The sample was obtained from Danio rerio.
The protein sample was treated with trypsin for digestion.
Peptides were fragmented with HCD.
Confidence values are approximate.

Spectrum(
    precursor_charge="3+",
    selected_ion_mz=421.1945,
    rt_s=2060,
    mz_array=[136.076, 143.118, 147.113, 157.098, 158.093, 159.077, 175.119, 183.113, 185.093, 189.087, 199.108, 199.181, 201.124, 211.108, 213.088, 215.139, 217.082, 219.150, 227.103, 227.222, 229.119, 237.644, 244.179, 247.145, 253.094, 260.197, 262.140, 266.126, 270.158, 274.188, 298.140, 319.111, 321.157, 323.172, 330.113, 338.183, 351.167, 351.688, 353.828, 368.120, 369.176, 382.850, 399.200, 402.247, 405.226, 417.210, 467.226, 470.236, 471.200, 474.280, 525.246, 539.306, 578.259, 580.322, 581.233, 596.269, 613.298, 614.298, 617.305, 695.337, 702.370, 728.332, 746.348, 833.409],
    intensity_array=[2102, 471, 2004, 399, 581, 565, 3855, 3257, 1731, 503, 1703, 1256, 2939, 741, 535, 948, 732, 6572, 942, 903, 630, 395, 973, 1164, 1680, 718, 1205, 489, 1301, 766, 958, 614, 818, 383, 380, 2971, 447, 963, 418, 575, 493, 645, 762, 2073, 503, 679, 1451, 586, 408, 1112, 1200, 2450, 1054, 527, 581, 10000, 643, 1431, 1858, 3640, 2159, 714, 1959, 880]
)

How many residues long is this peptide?
Number of residues: 10.

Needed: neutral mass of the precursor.
Using (m/z − 1.00728) × 3, the mass is 1260.562 Da.

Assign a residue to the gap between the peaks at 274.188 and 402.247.
They sit 128.059 apart, and that matches glutamine (Q) (residue mass 128.059).

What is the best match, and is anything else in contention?
1. DPDTMYHQVR, probability 99%

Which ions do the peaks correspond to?
  136.076 immonium Y
  158.093 y1-NH3+
  175.119 y1+
  185.093 a2+
  213.088 b2+
  270.158 y4++
  274.188 y2+
  351.688 y5++
  382.850 y9+++
  402.247 y3+
  417.210 y6++
  525.246 y8++
  539.306 y4+
  702.370 y5+
  833.409 y6+